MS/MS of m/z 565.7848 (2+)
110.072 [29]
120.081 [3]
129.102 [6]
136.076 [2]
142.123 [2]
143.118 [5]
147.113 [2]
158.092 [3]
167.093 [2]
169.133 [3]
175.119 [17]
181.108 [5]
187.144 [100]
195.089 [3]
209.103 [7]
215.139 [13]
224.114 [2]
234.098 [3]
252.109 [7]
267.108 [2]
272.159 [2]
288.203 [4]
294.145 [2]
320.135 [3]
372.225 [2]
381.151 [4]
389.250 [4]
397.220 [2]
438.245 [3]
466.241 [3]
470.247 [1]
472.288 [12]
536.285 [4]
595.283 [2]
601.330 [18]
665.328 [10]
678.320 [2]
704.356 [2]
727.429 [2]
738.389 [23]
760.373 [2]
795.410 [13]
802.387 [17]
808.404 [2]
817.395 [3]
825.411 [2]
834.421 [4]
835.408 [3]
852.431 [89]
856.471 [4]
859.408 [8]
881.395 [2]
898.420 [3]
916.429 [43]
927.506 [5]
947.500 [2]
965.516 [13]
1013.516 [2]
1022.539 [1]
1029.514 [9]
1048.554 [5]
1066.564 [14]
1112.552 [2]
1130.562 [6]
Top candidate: TLGGHEM(+15.99)TLR
Estimated confidence: very high
Other candidates: none
Mods: oxidation on M7
Elemental formula: C46H79N15O16S
Theoretical neutral mass: 1129.5550 Da
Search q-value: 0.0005
Neutral mass: 1129.555 Da
Residues whose order the peaks leave open: none
Ions assigned: 187.14 = a2, 852.43 = y8-64, 916.43 = y8, 110.07 = imm(H), 738.39 = y6-64, 601.33 = y5-64, 802.39 = y6, 175.12 = y1, 965.52 = y9-64, 215.14 = b2, 795.41 = y7-64, 472.29 = y4-64, 665.33 = y5, 1029.51 = y9, 859.41 = y7, 252.11 = internal GGH, 1130.56 = prec, 536.29 = y4, 288.20 = y2, 389.25 = y3, 381.15 = internal GGHE, 898.42 = y8-18, 438.25 = a5, 195.09 = internal GH, 158.09 = y1-17, 466.24 = b5, 267.11 = internal HE, 372.23 = y3-17, 678.32 = b7-64, 272.16 = b3, 167.09 = internal GH-28, 595.28 = b6

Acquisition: Species in the dataset: Spodoptera frugiperda and Trichoplusia ni. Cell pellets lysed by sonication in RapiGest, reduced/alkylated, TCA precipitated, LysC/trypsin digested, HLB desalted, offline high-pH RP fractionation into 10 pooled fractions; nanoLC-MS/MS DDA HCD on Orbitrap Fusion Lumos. Sample details: strain: Sf21; material: cells; extract: tryptic peptides, high pH reversed-phase prefractionated; method: MaxQuant Andromeda peak list, HCD FTMS. Protease: trypsin. Fragment peaks have been charge-reduced to 1+ wherever their charge could be determined.